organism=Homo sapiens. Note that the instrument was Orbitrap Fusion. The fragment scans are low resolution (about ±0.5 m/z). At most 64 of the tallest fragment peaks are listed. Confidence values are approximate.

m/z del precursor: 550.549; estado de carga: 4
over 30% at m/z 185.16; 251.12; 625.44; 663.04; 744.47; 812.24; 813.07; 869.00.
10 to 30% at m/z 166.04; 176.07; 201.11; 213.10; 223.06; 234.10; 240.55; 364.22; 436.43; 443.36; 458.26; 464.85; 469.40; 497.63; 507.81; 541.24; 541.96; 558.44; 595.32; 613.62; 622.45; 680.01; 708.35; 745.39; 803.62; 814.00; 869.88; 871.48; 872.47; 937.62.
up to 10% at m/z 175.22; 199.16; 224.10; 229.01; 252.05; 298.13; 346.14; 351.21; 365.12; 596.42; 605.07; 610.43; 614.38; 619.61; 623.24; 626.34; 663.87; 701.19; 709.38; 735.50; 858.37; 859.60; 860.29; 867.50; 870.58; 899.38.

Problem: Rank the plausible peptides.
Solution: VILHLK[Label:13C(6)15N(2)]EDQTEYLEER[Label:13C(6)15N(4)]R[Label:13C(6)15N(4)] (high, 99%)

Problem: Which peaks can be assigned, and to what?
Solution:
y13++	869.00
y1	185.16
y14+++	625.44
y12++	812.24
y11++	744.47
y15+++	663.04
y9++	622.45
b2	213.10
y8++ or b5-H2O	558.44
y6++	443.36
y2++	176.07
y10++	680.01
y14++	937.62
y7++	507.81
y2	351.21
y6-H2O	867.50

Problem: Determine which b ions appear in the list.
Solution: b2.

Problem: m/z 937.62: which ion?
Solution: It is y14++ at m/z 937.62: the last 14 residues (HLKEDQTEYLEERR), charge 2+.

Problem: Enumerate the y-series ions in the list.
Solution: y1, y2, y6, y7, y9, y10, y11, y12, y13, y14 and y15.

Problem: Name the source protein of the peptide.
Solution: Heat shock protein HSP 90-alpha (HSP90AA1, P07900), residues 186 to 202 (not unique: other genes encoding it, 2).